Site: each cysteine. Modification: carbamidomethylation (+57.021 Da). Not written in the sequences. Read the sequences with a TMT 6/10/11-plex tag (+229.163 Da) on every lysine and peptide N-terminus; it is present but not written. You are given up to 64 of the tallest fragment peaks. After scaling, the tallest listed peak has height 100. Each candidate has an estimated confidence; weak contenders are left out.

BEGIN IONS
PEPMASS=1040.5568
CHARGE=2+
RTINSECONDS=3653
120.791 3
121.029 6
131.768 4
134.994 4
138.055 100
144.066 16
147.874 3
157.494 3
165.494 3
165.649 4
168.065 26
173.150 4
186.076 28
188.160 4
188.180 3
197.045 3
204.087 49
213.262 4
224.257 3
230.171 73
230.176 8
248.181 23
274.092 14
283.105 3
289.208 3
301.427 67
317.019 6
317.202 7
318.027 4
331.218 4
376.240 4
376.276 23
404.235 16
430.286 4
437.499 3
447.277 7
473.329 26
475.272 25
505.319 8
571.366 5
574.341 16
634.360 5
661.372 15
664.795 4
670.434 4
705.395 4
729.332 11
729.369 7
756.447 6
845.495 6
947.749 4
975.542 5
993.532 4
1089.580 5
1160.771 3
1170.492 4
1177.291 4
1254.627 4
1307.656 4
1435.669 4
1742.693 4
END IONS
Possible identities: {"SSAVSLAENGVMAEEK": "99%"}
PTMs: only the fixed ones
Molecular formula: C82[13C]8H152N20[15N]2O31S
Calculated mass: 2079.0924 Da
Precursor error: +3.2 ppm
Bonds covered: 10 of 15
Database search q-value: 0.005
Source protein: Constitutive coactivator of PPAR-gamma-like protein 1 (FAM120A, Q6A0A9)
Position in protein: 1038-1053
Protein's organism: Mus musculus
Neutral mass: 2079.099 Da
Labelled peaks: cleaved tag at 230.171 | a(1) at 289.208 | b(1) at 317.202 | a(2) at 376.240 | y(1) at 376.276 | b(2) at 404.235 | a(3) at 447.277 | b(3) at 475.272 | y(2) at 505.319 | b(4) at 574.341 | y(3) at 634.360 | b(5) at 661.372 | y(4) at 705.395 | b(6)-H2O at 756.447 | b(7) at 845.495

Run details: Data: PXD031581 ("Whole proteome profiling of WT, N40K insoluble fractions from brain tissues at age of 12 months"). The analysed material came from Mus musculus. The sample: run type: fraction series; material: hippocampus; time: 12 months of age; extract: RIPA-insoluble fraction (8 M urea, 2% SDS); tmt mix: wild type and N40K transgenic; fraction: 34. Protease used: trypsin. Acquired on Q Exactive HF with HCD.